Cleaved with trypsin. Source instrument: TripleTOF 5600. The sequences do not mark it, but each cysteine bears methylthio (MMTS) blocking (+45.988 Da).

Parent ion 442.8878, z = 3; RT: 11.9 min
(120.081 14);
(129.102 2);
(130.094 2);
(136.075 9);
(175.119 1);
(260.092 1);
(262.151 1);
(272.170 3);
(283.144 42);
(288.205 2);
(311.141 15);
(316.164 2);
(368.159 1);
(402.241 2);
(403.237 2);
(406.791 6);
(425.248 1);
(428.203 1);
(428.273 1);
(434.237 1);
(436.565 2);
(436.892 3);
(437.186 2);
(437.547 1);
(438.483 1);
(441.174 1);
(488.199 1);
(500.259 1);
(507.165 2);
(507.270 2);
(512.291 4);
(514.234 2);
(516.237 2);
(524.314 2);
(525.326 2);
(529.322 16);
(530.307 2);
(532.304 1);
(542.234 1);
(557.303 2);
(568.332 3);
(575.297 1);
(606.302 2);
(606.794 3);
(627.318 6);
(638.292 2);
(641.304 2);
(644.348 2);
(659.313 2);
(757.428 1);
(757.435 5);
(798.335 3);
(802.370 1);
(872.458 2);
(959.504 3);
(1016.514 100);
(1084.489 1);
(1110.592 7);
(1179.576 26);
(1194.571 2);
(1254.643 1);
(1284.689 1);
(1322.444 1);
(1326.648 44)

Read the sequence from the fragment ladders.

A precursor at m/z 442.8878 with charge 3+ means a neutral mass of 1325.642 Da.

Beginning at water plus a proton (19.018), read the y ions from the C-terminus:
y1 175.119: +156.101 = R
y2 272.170: +97.051 = P
y3 428.273: +156.103 = R
y4 529.322: +101.049 = T
y5 644.348: +115.026 = D
y6 757.428: +113.080 = L/I
y7 872.458: +115.030 = D
y8 959.504: +87.046 = S
y9 1016.514: +57.010 = G
y10 1179.576: +163.062 = Y
The whole peptide (MH+) lies 147.07 above the last y ion, matching F

b ladder from the N-terminus, baseline proton = 1.007:
b2 311.141: +310.134 = a gap consistent with F + Y
b3 368.159: +57.018 = G
b? 798.335: +430.176 = a gap that this step does not resolve

With a calculated mass of 1325.636 Da, FYGSDLDTRPR is the matched peptide. The ladders do not distinguish L from I.

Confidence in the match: very strong
Peak assignments: 120.081 F immonium; 136.075 Y immonium; 175.119 y1; 272.170 y2; 283.144 a2; 311.141 b2; 368.159 b3; 428.273 y3; 437.186 b4-H2O; 512.291 y4-NH3; 529.322 y4; 627.318 y5-NH3; 644.348 y5; 757.428 y6; 798.335 b7; 872.458 y7; 959.504 y8; 1016.514 y9; 1179.576 y10; 1326.648 precursor